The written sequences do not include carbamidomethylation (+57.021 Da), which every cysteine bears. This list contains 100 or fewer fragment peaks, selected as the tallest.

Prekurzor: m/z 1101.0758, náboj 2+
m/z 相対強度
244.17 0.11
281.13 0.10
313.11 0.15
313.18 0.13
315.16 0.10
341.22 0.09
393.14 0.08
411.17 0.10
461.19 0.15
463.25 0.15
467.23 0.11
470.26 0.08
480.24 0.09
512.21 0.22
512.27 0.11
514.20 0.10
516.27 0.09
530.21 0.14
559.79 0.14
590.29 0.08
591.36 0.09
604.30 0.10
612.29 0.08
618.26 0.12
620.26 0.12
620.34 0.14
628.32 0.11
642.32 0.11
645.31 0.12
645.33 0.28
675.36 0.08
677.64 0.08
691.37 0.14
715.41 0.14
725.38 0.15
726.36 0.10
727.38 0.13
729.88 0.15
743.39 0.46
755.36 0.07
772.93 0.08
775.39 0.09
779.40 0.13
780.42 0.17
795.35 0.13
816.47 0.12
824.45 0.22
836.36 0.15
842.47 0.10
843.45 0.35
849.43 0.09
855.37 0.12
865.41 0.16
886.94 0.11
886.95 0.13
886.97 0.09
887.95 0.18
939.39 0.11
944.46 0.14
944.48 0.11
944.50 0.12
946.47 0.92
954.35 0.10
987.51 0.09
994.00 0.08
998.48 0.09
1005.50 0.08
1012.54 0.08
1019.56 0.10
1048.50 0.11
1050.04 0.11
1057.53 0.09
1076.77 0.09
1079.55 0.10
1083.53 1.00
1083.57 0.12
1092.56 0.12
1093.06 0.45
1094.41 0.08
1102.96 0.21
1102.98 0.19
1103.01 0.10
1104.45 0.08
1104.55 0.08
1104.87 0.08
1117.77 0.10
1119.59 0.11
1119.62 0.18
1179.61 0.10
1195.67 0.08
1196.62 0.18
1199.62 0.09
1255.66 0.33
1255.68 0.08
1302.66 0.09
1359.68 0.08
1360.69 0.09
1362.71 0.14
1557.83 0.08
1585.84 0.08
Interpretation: TLVDSQVVYIHPSSSIYHR
Confidence: almost certain
Also possible: none in contention
Mods: none
Precursor error: +4.3 ppm
Matched intensity: 38%
Backbone bonds with an ion: 12 of 18
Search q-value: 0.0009
Neutral mass: 2200.137 Da
Order not shown by the fragments: T1-L2, S15-R19
Peak assignments: 675.36 (y5), 849.43 (y7), 946.47 (y8), 1083.53 (y9), 1196.62 (y10), 1359.68 (y11), 729.88 (y12++), 1557.83 (y13), 779.40 (y13++), 843.45 (y14++), 886.95 (y15++), 944.48 (y16++), 994.00 (y17++), 516.27 (b5), 743.39 (b7), 842.47 (b8), 1255.66 (b11), 1179.61 (y10-NH3), 725.38 (b7-H2O), 726.36 (b7-NH3), 824.45 (b8-H2O), 987.51 (b9-H2O), 1005.50 (b18-NH3++), 1092.56 (parent-NH3++), 315.16 (internal SQV), 1360.69 (y11 13C)

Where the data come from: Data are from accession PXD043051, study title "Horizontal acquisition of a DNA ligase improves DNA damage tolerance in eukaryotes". Organism: Adineta vaga. Conditions of this sample: material: whole animal soluble protein extract. Digestion protease: trypsin. Instrument of acquisition: timsTOF Pro.